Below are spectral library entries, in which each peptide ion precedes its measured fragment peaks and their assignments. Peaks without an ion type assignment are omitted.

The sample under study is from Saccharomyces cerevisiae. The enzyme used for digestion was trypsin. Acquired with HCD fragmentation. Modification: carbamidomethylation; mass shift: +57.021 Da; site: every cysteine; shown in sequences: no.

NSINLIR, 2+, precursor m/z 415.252
(86.097,1.00) "immonium L/I"
(87.056,0.07) "a1"
(158.094,0.03) "y1-NH3"
(174.089,0.03) "a2"
(175.121,0.19) "y1"
(515.335,0.08) "y4"
(628.420,0.04) "y5"
Estimated confidence: fairly confident